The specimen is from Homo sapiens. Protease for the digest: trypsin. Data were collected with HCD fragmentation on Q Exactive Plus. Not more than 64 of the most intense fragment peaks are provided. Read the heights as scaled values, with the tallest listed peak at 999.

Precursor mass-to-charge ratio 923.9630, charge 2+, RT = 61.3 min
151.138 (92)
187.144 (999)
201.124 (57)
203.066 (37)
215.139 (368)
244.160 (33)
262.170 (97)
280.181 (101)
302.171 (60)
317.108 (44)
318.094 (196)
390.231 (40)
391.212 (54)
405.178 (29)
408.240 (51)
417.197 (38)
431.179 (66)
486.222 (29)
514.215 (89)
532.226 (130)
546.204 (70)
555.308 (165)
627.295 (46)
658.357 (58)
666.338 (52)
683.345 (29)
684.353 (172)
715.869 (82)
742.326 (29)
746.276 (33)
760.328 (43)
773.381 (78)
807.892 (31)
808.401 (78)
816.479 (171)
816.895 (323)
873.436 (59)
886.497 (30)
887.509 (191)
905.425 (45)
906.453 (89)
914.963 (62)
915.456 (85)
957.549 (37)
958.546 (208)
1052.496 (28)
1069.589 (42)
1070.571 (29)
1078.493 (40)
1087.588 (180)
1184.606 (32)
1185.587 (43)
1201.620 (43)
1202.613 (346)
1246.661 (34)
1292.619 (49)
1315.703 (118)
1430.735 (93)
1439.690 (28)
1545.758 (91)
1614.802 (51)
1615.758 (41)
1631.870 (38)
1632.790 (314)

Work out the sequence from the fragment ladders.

Neutral mass 1845.911 Da (precursor m/z 923.9630, 2+).

For the y series, read from the C-terminus and start from water plus a proton (19.018):
y1 151.138: +132.120 = K(+4.03)
y2 280.181: +129.043 = E
y3 408.240: +128.059 = Q
y4 555.308: +147.068 = F
y5 684.353: +129.045 = E
y6 816.479: +132.126 = K(+4.03)
y7 887.509: +71.030 = A
y8 958.546: +71.037 = A
y9 1087.588: +129.042 = E
y10 1202.613: +115.025 = D
y11 1315.703: +113.090 = L/I
y12 1430.735: +115.032 = D
y13 1545.758: +115.023 = D
y14 1632.790: +87.032 = S
Remainder from the last y ion to MH+: 214.13 = maybe L/I + T; order not shown

Starting from a proton (1.007), the b series reads from the N-terminus:
b2 215.139: +214.132 = maybe L/I + T; order not shown
b3 302.171: +87.032 = S
b4 417.197: +115.026 = D
b5 532.226: +115.029 = D
b(n) 1292.619: +760.393 = a gap, not read here
b(n) 1439.690: +147.071 = F
Delta mass, final b ion to full peptide (MH+ minus water): 389.22 = a gap, not read here

So far the sequence reads [gap 214.132]SDDLDEAAK[Label:2H(4)]EFQEK[Label:2H(4)], with masses in place of the unread parts. Each L may be isoleucine.

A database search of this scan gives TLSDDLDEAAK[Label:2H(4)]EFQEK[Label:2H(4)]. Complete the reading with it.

The gap of 214.132 is TL, calculated 214.132.
Whole peptide: calculated 1845.908 Da, measured 1845.911.

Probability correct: 99%
Peak labels:
151.138 → y1+
187.144 → a2+
201.124 → int(LS)
203.066 → int(SD)
215.139 → b2+
262.170 → y2-H2O+
280.181 → y2+
302.171 → b3+
318.094 → int(SDD)
390.231 → y3-H2O+
391.212 → y3-NH3+
405.178 → int(EFQ)
408.240 → y3+
417.197 → b4+
431.179 → int(LSDD)
514.215 → b5-H2O+
532.226 → b5+
555.308 → y4+
627.295 → b6-H2O+
658.357 → y11++
666.338 → y5-H2O+
684.353 → y5+
715.869 → y12++
742.326 → b7-H2O+
773.381 → y13++
807.892 → y14-H2O++
816.479 → y6+
816.895 → y14++
873.436 → y15++
887.509 → y7+
914.963 → precursor-H2O++
915.456 → precursor-NH3++
958.546 → y8+
1069.589 → y9-H2O+
1070.571 → y9-NH3+
1087.588 → y9+
1184.606 → y10-H2O+
1185.587 → y10-NH3+
1202.613 → y10+
1292.619 → b12+
1315.703 → y11+
1430.735 → y12+
1439.690 → b13+
1545.758 → y13+
1615.758 → y14-NH3+
1632.790 → y14+